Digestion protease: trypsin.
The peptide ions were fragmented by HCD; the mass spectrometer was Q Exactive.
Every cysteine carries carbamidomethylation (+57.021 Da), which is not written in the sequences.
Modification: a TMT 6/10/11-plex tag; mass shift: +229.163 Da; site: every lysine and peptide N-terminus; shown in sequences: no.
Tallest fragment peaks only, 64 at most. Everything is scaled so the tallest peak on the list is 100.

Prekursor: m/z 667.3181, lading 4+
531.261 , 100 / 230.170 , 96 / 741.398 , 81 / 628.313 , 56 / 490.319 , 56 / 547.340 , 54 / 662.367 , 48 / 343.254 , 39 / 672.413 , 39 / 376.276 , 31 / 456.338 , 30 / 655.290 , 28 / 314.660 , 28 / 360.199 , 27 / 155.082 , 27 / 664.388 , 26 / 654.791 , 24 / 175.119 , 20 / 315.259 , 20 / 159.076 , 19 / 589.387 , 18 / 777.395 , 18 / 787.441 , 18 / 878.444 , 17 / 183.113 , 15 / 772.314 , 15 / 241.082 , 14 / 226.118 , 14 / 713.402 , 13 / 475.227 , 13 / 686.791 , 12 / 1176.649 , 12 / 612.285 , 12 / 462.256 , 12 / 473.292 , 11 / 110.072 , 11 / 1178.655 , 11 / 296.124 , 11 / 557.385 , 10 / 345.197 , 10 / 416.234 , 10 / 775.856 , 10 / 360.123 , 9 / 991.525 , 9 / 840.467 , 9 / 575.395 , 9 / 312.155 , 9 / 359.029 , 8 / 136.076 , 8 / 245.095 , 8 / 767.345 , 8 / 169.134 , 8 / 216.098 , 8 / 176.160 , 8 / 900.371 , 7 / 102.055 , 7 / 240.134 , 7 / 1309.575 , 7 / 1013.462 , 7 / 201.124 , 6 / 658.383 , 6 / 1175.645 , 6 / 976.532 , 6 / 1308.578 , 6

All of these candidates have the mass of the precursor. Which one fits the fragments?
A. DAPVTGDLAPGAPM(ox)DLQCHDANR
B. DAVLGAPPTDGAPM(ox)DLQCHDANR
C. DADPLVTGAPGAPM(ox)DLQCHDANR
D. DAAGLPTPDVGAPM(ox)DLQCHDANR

C: DADPLVTGAPGAPM(ox)DLQCHDANR. Tally of matched b and y ions: 11 for A, 10 for B, 14 for C and 10 for D.

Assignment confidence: 99%
Peak assignments: 531.261 is b3 | 230.170 is intact tag | 741.398 is b5 | 628.313 is b4 | 655.290 is y11-CH4SO++ iso1 | 360.199 is y3 | 654.791 is y11-CH4SO++ | 175.119 is y1 | 772.314 is y6 | 226.118 is int. GAP | 713.402 is a5 | 475.227 is y4 | 686.791 is y11++ | 612.285 is y5 | 110.072 is Imm-H | 345.197 is b1 | 416.234 is b2 | 360.123 is int. PM(ox)D | 840.467 is b6 | 900.371 is y7 | 1309.575 is y11-CH4SO iso1 | 1013.462 is y8 | 1308.578 is y11-CH4SO